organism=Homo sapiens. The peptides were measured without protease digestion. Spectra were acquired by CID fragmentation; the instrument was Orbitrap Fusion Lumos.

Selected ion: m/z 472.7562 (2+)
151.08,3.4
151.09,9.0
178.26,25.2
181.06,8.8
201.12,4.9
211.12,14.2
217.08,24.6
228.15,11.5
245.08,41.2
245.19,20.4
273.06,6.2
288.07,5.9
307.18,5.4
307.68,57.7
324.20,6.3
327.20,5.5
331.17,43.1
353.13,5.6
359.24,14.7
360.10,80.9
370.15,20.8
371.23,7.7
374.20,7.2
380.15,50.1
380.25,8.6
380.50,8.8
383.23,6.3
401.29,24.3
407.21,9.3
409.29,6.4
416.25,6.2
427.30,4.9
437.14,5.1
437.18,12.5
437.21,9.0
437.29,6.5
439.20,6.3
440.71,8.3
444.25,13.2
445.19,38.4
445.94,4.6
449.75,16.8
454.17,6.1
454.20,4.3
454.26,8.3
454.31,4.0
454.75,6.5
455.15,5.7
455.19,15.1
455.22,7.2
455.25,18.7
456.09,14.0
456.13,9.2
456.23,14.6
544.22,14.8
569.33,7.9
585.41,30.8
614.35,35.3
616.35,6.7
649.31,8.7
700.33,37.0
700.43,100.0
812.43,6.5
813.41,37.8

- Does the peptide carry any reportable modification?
  No modification to report.

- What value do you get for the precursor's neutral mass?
  Neutral mass: 943.498 Da; formula: (m/z − 1.00728) × 2.

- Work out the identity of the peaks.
  700.43 y6, 360.10 b3, 245.08 b2, 813.41 b7, 700.33 b6, 585.41 y5, 217.08 a2, 401.29 y3, 245.19 y2, 544.22 b5, 407.21 b7^2, 454.31 y4-H2O

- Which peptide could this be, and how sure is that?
  DEDIARLL
Confidence in the match: very strong, 99%

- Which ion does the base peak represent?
  The ion observed at m/z 700.43 is y6. It represents the last 6 residues (DIARLL), charge 1+.

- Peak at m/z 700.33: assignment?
  m/z 700.33 corresponds to b6, i.e. the first 6 residues (DEDIAR), charge 1+.

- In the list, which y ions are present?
  y2, y3, y5 and y6.

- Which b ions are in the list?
  b2, b3, b5, b6 and b7.